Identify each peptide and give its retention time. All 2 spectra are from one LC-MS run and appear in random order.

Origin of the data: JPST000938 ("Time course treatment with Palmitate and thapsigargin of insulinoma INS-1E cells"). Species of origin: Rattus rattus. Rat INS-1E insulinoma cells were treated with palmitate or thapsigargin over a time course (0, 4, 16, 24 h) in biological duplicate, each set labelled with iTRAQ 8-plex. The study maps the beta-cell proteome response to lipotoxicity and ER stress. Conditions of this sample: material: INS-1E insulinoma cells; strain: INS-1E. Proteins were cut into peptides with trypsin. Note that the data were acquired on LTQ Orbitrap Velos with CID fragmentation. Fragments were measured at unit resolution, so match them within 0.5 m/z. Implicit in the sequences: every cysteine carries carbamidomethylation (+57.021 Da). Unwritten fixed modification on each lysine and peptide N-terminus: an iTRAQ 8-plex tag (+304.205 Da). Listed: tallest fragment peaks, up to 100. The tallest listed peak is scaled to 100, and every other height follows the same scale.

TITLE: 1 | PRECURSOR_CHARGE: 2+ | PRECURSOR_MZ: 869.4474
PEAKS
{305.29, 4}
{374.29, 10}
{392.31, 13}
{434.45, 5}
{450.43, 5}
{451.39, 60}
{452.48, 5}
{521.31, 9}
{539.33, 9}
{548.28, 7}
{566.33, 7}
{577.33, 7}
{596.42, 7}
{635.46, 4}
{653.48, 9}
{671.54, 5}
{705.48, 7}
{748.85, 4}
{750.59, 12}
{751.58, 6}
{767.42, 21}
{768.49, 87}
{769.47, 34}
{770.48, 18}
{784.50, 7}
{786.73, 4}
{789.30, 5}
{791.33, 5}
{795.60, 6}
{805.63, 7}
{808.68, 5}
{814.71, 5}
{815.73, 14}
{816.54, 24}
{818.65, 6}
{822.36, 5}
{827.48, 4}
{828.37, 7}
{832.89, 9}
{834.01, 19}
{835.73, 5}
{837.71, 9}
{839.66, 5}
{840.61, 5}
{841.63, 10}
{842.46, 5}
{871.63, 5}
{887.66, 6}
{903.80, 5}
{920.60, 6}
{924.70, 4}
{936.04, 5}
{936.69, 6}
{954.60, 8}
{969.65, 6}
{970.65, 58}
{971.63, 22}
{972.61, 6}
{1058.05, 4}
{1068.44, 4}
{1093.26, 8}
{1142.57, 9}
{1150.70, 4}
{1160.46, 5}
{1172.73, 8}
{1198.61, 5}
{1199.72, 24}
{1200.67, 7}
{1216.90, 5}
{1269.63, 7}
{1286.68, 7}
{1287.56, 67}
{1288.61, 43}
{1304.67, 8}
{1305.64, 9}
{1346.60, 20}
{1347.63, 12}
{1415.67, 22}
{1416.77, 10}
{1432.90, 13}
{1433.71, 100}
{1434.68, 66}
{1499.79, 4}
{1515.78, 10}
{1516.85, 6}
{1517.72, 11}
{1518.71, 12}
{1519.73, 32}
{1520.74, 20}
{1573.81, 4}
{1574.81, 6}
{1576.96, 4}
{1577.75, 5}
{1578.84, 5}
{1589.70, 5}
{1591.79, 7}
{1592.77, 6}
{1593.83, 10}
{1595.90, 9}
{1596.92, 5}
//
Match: SFGGDVSW[Dioxidation]DK
Certainty: 0.90
Fragment matches: 451.39 [y1], 566.33 [y2], 784.50 [y3], 871.63 [y4], 970.65 [y5], 1142.57 [y7], 1199.72 [y8], 1346.60 [y9], 392.31 [b1], 539.33 [b2], 596.42 [b3], 653.48 [b4], 768.49 [b5], 954.60 [b7], 1172.73 [b8], 1287.56 [b9], 434.45 [y1-NH3], 767.42 [y3-NH3], 521.31 [b2-H2O], 635.46 [b4-H2O], 750.59 [b5-H2O], 1269.63 [b9-H2O], 452.48 [y1 13C], 751.58 [b5-H2O 13C], 769.47 [b5 13C], 971.63 [y5 13C], 1200.67 [y8 13C], 1288.61 [b9 13C], 1347.63 [y9 13C]
tR = 42.9 min

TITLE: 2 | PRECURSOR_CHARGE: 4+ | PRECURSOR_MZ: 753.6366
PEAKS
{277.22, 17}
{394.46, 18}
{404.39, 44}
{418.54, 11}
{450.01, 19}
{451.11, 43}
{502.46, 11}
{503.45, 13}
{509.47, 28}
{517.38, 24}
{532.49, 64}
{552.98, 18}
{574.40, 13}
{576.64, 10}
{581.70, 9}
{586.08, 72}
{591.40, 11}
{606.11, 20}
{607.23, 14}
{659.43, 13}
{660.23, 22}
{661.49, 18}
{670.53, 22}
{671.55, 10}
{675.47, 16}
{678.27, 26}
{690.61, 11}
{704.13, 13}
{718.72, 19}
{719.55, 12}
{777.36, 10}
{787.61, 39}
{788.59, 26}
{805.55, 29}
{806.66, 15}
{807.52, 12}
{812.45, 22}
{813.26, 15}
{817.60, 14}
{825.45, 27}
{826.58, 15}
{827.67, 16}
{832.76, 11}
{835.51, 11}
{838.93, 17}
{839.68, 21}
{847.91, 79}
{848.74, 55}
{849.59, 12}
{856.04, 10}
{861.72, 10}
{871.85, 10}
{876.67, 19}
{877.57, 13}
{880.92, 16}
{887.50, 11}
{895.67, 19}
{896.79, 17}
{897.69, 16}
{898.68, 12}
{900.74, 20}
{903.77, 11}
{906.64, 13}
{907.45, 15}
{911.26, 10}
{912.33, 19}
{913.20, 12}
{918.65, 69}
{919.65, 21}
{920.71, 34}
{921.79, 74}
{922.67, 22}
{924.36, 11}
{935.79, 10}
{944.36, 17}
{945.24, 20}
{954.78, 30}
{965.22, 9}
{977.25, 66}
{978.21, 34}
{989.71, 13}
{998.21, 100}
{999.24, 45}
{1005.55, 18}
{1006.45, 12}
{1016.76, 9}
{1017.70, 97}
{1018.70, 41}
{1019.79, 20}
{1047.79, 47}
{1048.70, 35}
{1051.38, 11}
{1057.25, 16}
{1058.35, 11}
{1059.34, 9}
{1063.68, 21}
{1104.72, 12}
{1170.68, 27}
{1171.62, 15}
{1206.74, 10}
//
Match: VLGSGSLVSM[Oxidation]QDEAFP[Oxidation]ACKVEF
Certainty: 0.90
Fragment matches: 826.58 [y4], 1170.68 [y7], 586.08 [y7++], 880.92 [y12++], 954.78 [y13++], 998.21 [y14++], 1047.79 [y15++], 404.39 [b1], 517.38 [b2], 574.40 [b3], 661.49 [b4], 805.55 [b6], 918.65 [b7], 1017.70 [b8], 1104.72 [b9], 690.61 [b11++], 812.45 [b13++], 847.91 [b14++], 921.79 [b15++], 277.22 [y2-H2O], 806.66 [b6 13C], 919.65 [b7 13C], 1018.70 [b8 13C], 1171.62 [y7 13C]
tR = 56.5 min